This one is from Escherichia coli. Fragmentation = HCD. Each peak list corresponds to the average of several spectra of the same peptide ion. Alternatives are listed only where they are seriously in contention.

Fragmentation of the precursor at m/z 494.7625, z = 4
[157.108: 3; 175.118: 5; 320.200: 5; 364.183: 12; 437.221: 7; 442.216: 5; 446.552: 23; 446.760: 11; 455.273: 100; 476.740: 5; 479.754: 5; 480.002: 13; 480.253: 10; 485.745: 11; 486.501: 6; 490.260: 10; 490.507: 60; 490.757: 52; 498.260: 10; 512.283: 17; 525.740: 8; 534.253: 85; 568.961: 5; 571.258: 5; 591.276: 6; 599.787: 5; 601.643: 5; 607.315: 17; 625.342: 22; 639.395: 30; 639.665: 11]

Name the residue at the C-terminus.
Residue: arginine (R).

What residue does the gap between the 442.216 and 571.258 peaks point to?
The interval measures 129.042 and matches glutamate (E), residue mass 129.043.

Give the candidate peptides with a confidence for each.
RGGGNERPQN(+0.98)NRPAAKPR
Match confidence: fairly high, 95%

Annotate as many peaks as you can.
y8^2+: 455.273
b10^2+: 534.253
p-NH3^4+: 490.507
p-NH3^4+ iso1: 490.757
y6: 639.395
b12^3+: 446.552
y11^2+: 625.342
y13^3+: 512.283
y17^3+: 607.315
b7^2+: 364.183
y8-NH3^2+: 446.760
p-H2O^4+: 490.260
b10-NH3^2+: 525.740
b11^2+: 591.276
y6^2+: 320.200
b6: 571.258
b5: 442.216
b16^3+: 568.961
y1: 175.118
b9^2+: 476.740
y1-H2O: 157.108

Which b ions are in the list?
b5, b6, b7, b9, b10, b11, b12 and b16.

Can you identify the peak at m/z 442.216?
That peak, m/z 442.216, is b5: the first 5 residues (RGGGN), charge 1+.

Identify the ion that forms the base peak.
At m/z 455.273: y8^2+, corresponding to the last 8 residues (NRPAAKPR), charge 2+.